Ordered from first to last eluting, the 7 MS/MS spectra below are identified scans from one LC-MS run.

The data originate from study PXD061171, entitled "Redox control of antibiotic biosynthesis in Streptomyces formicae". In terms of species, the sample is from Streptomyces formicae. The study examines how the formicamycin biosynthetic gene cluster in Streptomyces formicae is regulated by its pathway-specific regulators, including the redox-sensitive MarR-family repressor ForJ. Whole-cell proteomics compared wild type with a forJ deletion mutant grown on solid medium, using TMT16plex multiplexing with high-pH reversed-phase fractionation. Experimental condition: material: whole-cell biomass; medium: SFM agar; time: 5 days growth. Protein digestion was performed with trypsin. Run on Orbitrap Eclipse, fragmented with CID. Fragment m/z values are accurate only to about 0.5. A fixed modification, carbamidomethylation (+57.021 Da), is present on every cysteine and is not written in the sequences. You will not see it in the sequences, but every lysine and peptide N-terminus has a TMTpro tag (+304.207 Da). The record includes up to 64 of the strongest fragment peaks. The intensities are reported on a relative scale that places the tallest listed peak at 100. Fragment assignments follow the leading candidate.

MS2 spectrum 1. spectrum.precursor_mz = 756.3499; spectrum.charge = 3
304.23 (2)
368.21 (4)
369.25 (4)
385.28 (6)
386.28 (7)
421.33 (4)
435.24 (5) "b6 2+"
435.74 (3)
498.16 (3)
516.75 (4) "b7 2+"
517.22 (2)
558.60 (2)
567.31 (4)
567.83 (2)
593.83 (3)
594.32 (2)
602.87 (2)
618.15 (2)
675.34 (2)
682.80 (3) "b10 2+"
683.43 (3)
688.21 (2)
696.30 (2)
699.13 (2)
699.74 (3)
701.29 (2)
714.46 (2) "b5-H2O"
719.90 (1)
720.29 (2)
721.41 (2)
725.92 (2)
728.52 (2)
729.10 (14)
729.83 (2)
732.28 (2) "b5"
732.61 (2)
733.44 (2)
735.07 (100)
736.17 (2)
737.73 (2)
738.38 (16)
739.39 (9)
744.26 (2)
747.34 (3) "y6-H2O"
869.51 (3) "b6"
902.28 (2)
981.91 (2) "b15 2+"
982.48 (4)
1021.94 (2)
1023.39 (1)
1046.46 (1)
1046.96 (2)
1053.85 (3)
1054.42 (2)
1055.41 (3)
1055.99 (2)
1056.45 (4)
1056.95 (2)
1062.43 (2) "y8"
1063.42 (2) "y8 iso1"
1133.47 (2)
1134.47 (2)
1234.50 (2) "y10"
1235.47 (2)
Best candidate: EVAAGHYTACHM[+15.9949]GQEER via the M+1 peak, probability 90%
Theoretical neutral mass: 2265.0227 Da
Bond coverage: 6 of 16

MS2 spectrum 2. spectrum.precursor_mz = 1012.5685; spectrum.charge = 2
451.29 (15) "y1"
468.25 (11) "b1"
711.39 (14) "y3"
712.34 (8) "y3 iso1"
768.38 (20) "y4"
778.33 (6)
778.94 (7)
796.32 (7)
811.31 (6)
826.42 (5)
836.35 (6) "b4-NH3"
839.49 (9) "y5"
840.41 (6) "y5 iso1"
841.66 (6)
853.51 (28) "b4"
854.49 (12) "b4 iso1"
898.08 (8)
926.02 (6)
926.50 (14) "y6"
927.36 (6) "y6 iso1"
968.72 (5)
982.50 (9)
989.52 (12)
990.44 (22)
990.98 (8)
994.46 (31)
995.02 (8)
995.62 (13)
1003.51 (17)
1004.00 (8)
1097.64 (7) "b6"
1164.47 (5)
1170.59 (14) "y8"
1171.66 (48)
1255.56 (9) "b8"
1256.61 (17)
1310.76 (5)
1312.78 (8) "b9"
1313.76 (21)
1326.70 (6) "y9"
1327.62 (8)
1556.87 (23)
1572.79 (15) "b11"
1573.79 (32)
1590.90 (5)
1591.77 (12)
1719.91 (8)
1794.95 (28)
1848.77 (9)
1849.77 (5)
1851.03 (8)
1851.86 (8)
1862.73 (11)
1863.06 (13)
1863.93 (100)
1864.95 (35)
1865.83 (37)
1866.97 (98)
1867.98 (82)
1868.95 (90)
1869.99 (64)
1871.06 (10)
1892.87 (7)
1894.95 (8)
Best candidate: YTQRPFSAGPYK via the M+1 peak, probability 90%
Theoretical neutral mass: 2022.1184 Da
Bond coverage: 8 of 11

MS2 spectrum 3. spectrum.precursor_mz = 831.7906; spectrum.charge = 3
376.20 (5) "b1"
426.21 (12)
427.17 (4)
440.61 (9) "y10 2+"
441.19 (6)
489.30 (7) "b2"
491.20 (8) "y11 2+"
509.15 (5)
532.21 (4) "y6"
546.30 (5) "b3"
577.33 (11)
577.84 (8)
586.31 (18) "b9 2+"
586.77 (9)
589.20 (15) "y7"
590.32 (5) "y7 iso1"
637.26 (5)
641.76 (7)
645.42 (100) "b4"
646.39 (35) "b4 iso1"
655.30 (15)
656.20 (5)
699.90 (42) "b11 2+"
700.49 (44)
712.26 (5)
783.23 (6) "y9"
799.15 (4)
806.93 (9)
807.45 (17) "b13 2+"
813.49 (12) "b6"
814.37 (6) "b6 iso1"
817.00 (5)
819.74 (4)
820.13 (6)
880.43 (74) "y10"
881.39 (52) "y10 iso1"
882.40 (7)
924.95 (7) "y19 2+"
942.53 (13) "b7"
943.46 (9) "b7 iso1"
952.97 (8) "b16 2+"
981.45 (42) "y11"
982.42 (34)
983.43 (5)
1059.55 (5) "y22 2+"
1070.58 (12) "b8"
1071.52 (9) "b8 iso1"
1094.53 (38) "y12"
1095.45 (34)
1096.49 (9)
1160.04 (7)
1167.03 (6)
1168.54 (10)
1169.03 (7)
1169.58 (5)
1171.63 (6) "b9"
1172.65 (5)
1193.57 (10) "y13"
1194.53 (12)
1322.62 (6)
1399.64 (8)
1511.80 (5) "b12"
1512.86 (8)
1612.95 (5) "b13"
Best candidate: AIGVPAEQTQVITPGHGGAAGTR via the M+1 peak, probability 90%; alternatively AIGVPAEQTQ[+0.9840]VITPGHGGAAGTR, probability 5%
The extra dalton could be deamidation or an isotope peak.
Theoretical neutral mass: 2491.3468 Da
Bond coverage: 15 of 22

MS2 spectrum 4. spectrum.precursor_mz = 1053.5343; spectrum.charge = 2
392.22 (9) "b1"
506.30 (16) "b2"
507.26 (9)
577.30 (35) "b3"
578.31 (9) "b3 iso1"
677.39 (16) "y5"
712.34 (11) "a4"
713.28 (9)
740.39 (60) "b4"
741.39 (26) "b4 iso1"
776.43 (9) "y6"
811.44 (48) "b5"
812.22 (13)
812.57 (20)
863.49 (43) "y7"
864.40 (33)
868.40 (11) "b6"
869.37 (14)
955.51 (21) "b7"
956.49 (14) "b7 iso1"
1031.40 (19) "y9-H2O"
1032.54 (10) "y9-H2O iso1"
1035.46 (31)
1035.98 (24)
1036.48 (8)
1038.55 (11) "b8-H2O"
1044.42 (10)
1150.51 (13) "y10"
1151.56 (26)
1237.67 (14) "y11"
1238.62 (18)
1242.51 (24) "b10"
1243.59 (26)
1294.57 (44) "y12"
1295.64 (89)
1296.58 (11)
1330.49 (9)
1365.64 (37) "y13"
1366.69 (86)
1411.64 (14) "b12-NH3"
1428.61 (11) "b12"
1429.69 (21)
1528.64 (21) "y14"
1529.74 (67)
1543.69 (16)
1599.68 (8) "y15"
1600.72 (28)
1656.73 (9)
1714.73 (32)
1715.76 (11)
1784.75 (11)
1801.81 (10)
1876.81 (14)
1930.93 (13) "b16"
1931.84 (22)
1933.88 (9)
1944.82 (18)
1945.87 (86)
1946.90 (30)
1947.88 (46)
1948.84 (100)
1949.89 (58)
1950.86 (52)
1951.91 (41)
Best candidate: SNAYAGSTGESVNLQFR via the M+1 peak, probability 95%
Theoretical neutral mass: 2104.0510 Da
Bond coverage: 11 of 16

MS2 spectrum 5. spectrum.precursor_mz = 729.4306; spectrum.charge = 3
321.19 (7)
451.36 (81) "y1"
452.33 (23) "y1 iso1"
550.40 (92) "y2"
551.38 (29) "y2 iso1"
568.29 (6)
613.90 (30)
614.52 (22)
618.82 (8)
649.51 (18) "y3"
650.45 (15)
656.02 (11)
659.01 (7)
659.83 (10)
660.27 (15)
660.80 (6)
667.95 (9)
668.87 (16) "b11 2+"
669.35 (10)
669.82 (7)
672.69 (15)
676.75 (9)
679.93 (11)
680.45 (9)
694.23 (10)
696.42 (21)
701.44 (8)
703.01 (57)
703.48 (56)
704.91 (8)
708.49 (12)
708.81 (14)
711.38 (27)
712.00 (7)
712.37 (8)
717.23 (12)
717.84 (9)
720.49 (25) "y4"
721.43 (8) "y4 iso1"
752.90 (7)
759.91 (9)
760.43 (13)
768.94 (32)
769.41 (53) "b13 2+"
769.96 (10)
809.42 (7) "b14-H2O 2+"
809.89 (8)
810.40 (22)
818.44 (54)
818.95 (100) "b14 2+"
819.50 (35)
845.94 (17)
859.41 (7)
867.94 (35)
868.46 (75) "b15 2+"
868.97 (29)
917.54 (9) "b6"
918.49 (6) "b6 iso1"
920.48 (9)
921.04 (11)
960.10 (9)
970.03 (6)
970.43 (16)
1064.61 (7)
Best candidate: SGLLIEFGGGTEAVVK via the M+1 peak, probability 90%
Theoretical neutral mass: 2184.2651 Da
Bond coverage: 6 of 15

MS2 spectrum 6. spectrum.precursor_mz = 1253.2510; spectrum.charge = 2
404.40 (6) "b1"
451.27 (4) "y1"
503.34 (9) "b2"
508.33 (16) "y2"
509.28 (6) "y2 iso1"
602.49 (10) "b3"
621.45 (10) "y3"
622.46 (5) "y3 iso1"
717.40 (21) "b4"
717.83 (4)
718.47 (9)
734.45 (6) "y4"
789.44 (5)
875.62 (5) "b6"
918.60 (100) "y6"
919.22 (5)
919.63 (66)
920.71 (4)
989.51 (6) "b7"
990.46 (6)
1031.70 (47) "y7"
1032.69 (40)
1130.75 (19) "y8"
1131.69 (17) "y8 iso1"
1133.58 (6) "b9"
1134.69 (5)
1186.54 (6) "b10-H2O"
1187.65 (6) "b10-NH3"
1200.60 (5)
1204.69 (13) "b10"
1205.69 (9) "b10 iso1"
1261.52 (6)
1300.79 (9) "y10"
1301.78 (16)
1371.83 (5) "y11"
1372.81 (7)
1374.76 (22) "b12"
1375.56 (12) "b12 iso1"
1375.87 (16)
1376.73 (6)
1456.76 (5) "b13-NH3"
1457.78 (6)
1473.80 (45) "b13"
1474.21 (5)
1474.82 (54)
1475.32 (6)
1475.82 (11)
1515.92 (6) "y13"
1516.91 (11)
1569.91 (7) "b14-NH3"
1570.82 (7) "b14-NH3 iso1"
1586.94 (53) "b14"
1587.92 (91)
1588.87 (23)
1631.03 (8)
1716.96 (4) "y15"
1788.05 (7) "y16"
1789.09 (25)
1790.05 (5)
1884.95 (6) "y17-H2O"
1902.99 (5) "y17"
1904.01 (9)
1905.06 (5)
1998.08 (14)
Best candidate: VVVDASNGSAGLVLPSLLGK via the M+1 peak, probability 90%; alternatively VVVDASN[+0.9840]GSAGLVLPSLLGK, probability 5%
The extra dalton could be deamidation or an isotope peak.
Theoretical neutral mass: 2503.4871 Da
Bond coverage: 16 of 19

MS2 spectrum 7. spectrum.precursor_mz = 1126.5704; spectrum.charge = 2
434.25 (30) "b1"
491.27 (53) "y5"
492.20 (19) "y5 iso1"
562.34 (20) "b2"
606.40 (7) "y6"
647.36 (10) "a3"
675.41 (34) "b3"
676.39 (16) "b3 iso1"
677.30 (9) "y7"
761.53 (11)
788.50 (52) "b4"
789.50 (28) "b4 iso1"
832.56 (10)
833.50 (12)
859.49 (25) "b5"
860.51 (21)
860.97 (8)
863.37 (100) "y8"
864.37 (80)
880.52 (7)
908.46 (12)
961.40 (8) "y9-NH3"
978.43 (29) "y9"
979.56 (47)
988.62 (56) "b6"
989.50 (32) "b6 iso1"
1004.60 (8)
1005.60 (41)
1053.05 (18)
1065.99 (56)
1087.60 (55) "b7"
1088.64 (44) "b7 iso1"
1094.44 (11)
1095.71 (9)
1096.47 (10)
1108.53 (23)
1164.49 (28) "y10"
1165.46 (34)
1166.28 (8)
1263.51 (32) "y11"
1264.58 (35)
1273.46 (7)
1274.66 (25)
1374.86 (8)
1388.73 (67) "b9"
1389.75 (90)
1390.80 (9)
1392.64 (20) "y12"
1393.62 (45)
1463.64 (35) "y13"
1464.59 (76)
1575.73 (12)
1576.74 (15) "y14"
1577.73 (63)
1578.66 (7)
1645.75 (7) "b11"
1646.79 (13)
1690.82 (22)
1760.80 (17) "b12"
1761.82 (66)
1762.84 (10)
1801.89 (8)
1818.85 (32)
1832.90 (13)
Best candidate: EQLLAEVWDWADASGTR via the M+1 peak, probability 98%
Theoretical neutral mass: 2250.1242 Da
Bond coverage: 12 of 16